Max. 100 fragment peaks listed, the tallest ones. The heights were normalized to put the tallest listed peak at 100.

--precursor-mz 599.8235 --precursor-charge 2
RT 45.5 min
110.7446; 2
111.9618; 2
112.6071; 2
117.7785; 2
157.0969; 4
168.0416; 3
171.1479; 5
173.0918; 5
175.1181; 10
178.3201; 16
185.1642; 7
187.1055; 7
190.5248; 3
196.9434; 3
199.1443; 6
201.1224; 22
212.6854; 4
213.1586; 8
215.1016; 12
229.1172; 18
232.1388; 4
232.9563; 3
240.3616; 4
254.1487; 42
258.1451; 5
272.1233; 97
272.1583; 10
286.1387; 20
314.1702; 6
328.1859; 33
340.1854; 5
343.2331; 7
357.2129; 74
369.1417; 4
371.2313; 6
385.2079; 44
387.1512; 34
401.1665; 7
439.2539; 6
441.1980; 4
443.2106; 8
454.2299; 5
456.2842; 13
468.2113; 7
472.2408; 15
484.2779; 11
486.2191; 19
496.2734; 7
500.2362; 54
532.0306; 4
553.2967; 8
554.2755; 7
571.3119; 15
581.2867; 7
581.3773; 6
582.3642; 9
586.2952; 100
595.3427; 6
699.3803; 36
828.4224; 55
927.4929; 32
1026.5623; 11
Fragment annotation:
m/z 175.1181: y1
m/z 232.1388: y2
m/z 586.2952: y6
m/z 699.3803: y7
m/z 828.4224: y8
m/z 927.4929: y9
m/z 1026.5623: y10
m/z 173.0918: b2
m/z 272.1583: b3
m/z 371.2313: b4
m/z 254.1487: b3-H2O
m/z 595.3427: b6-H2O
m/z 343.2331: a4
m/z 328.1859: int(VVE)
m/z 340.1854: int(ELP)
m/z 439.2539: int(VELP)
Sequence: ATVVELPEGAGR - moderate; else ATVVELPAGEGR - very low
More than one sequence is compatible with the scan.
Precursor neutral mass: 1197.632 Da

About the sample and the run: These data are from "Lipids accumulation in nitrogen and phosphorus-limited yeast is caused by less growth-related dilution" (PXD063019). The study covers Yarrowia lipolytica and Rhodotorula toruloides. Conditions of this sample: strain: IFO0880; material: cells; method: label-free data-dependent acquisition, Orbitrap Fusion Lumos. The protein sample was treated with trypsin for digestion. Fragmented by HCD.